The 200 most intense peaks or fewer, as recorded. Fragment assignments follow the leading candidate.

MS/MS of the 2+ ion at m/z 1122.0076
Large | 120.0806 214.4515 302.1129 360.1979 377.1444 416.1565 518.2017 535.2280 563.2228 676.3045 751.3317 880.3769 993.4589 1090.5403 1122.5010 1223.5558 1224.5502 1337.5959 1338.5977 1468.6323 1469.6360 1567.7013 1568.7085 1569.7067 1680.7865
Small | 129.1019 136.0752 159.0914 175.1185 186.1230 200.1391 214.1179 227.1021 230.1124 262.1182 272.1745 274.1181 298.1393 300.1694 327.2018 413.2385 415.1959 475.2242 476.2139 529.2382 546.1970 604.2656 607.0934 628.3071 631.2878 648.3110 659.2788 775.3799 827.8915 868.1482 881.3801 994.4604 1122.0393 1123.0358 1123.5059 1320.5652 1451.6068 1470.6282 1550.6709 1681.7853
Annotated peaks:
- 175.12: y1
- 360.20: y4
- 475.22: y5
- 604.27: y6
- 751.33: y7
- 880.38: y8
- 993.46: y9
- 1223.56: y11
- 1337.60: y12
- 1468.63: y13
- 1567.70: y14
- 1680.79: y15
- 262.12: b2
- 377.14: b3
- 563.22: b4
- 676.30: b5
- 775.38: b6
- 1320.57: y12-NH3
- 1451.61: y13-NH3
- 1550.67: y14-NH3
- 546.20: b4-NH3
- 659.28: b5-NH3
- 535.23: a4
- 648.31: a5
- 272.17: WI-CO internal
- 274.12: DW-CO internal
- 300.17: WI internal
- 302.11: DW internal
- 415.20: DWI internal
- 416.16: NDW internal
- 529.24: NDWI internal
- 120.08: immonium F
- 159.09: immonium W
- 881.38: y8 M+1
- 994.46: y9 M+1
- 1224.55: y11 M+1
- 1338.60: y12 M+1
- 1469.64: y13 M+1
- 1470.63: y13 M+2
- 1568.71: y14 M+1
- 1569.71: y14 M+2
- 1681.79: y15 M+1
Best hit: FNDWIVMNTEIEFEDGGAR
How sure: almost certain
Modifications: none | Molecular formula: C99H143N25O33S | Calculated mass: 2242.0001 Da | Matched intensity: 79% | Backbone bonds with an ion: 14 of 18 | Stretches of unproven order: F1-N2, T9-E10, G16-A18

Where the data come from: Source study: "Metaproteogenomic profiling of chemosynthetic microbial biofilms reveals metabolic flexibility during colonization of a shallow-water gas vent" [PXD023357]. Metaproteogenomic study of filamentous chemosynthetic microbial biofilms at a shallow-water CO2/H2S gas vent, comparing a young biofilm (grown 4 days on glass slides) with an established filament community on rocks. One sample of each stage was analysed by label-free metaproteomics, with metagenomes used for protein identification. The sample: organism: microbial mat metagenome (Epsilon- and Gammaproteobacteria); material: filamentous microbial biofilm; setting: shallow-water marine gas vent, about 3 m depth; extract: total protein, Laemmli buffer and urea, in-gel trypsin digest; method: label-free nanoLC-MS/MS, C18, Q Exactive HF, data-dependent acquisition. Protein cleavage by trypsin.